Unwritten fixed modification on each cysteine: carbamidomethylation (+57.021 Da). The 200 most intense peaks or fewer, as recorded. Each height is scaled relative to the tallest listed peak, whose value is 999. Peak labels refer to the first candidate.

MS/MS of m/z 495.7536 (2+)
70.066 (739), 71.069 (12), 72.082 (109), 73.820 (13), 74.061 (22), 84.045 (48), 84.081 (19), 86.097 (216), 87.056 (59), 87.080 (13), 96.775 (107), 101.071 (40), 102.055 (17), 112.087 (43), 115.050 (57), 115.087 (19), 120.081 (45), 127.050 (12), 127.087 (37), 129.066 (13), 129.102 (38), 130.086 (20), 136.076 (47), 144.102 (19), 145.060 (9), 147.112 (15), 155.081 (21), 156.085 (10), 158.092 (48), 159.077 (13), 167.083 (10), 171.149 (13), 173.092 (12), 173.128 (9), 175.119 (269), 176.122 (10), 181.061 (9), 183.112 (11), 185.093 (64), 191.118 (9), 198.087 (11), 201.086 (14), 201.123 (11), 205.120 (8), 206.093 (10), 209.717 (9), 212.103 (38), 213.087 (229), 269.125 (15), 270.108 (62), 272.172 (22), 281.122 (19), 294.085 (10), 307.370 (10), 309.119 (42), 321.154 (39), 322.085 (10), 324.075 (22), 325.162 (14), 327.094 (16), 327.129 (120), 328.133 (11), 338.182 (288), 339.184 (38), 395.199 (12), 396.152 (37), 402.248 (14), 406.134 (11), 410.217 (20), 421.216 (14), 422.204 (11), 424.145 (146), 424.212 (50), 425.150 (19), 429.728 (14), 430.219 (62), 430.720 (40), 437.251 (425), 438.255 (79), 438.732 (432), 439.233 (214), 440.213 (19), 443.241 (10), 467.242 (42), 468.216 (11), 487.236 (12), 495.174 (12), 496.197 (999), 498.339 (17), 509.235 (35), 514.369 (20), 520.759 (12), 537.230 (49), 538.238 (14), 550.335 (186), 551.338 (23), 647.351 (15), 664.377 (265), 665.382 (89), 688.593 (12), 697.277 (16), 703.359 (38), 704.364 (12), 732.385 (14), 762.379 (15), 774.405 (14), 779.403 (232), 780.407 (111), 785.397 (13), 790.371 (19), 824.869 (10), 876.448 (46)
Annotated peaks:
| m/z | ion |
|---|---|
| 175.119 | y1 +R |
| 338.182 | y2 +Y |
| 437.251 | y3 +V |
| 550.335 | y4 +L |
| 664.377 | y5 +N |
| 779.403 | y6 +D |
| 438.732 | y7^2 +P |
| 467.242 | y8^2 +G |
| 115.050 | b2 +GG |
| 212.103 | b3 +P |
| 327.129 | b4 +D |
| 158.092 | y1-NH3 |
| 321.154 | y2-NH3 |
| 647.351 | y5-NH3 |
| 762.379 | y6-NH3 |
| 429.728 | y7-H2O^2 |
| 430.219 | y7-NH3^2 |
| 309.119 | b4-H2O |
| 424.145 | b5-NH3 |
| 537.230 | b6-NH3 |
| 87.056 | a2 |
| 487.236 | precursor-NH3^2 |
| 127.087 | int. GP-CO |
| 155.081 | int. GP |
| 185.093 | int. PD-CO |
| 213.087 | int. PD |
| 270.108 | int. GPD |
| 440.213 | int. PDNL |
| 70.066 | imm. P |
| 72.082 | imm. V |
| 86.097 | imm. L/I |
| 112.087 | imm. R-NH3 |
| 136.076 | imm. Y |
| 71.069 | imm. P 13C |
| 176.122 | y1 13C |
| 328.133 | b4 13C |
| 339.184 | y2 13C |
| 425.150 | b5-NH3 13C |
| 430.720 | y7-NH3^2 13C |
| 438.255 | y3 13C |
| 439.233 | y7^2 13C |
| 538.238 | b6-NH3 13C |
| 551.338 | y4 13C |
| 665.382 | y5 13C |
| 780.407 | y6 13C |
Interpretation: GGPDNLVYR
Conf.: 99%
Next best: -
Mods: none
Molecular formula: C43H67N13O14
Precursor error: -0.4 ppm
Backbone bonds with an ion: 8 of 8
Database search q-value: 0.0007
Observed mass: 989.493 Da

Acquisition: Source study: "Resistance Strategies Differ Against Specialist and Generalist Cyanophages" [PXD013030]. The sample: organism: Synechococcus; treatment: cyanophage infection. Protein digestion was performed with trypsin. Fragmentation: HCD; instrument: Q Exactive.